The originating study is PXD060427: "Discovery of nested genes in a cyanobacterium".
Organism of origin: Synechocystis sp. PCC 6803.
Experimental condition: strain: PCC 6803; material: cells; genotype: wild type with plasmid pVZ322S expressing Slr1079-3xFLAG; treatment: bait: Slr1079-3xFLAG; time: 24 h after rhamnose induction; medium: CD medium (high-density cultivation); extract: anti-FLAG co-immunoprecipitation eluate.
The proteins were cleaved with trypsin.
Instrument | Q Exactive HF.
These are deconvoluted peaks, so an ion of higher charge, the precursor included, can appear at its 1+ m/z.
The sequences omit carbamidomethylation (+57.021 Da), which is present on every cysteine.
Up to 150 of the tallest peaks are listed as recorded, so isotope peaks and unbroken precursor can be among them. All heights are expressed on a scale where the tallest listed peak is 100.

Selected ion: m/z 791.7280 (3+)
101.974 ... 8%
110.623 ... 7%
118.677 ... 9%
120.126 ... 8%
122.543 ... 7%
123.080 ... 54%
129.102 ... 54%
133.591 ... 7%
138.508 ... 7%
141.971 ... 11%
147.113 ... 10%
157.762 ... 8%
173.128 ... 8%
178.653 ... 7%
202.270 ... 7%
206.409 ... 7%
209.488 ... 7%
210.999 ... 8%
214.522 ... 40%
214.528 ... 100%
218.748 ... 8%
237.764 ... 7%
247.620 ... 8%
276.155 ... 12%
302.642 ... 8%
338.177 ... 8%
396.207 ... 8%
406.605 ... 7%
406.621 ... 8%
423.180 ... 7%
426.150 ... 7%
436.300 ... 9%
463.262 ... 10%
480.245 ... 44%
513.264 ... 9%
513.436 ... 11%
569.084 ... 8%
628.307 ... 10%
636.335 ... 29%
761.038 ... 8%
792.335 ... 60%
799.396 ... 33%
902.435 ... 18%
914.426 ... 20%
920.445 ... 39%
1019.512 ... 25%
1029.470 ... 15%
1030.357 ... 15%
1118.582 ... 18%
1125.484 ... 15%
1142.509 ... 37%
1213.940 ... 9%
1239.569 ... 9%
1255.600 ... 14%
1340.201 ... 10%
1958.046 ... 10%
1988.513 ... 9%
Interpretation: KQGFTDAATVVINNDYGVGFEK (90%)
Modified residues: none
Monoisotopic mass: 2372.1648 Da
Precursor mass error: -1.1 ppm
Backbone bonds with an ion: 10 of 21
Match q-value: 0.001
Source protein: Periplasmic binding protein of ABC transporter for natural amino acids (natB, Q55387)
Position in protein: 202-223
Neutral mass: 2372.162 Da
Order taken from the database: K1-T9, G17-V18, G19-F20
Assigned peaks:
129.102,y1-H2O
147.113,y1
276.155,y2
480.245,y4
628.307,y11²⁺
636.335,y6
799.396,y7
902.435,b9-H2O
914.426,y8
920.445,b9
1019.512,b10
1118.582,b11
1125.484,y10-NH3
1142.509,y10
1255.600,y11